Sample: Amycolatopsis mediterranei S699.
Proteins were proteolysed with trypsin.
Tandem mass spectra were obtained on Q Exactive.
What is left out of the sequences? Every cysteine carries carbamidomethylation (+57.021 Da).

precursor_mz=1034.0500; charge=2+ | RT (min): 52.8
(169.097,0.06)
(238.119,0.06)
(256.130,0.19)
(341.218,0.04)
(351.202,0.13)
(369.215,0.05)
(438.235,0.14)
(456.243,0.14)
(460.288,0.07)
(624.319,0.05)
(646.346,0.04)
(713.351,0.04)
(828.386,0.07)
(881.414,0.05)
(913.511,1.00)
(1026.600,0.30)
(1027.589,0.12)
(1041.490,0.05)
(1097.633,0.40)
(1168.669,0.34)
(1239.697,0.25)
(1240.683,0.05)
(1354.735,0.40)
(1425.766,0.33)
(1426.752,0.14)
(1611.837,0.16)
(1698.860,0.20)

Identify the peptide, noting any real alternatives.
PASLSWADAAALPVAGETALR
Match confidence: very strong
Lower-ranked matches: n/a

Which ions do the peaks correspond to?
mz,ion
169.10,b2
238.12,b3-H2O
256.13,b3
341.22,a4
351.20,b4-H2O
369.22,b4
438.24,b5-H2O
456.24,b5
460.29,y4
624.32,b6-H2O
646.35,y6
713.35,b7
828.39,b8
881.41,b9-H2O
913.51,y9
1026.60,y10
1041.49,b11
1097.63,y11
1168.67,y12
1239.70,y13
1354.74,y14
1425.77,y15
1611.84,y16
1698.86,y17

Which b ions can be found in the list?
b2, b3, b4, b5, b7, b8 and b11.

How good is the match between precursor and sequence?
From the calculated m/z, 1034.0471, an error of +2.8 ppm follows.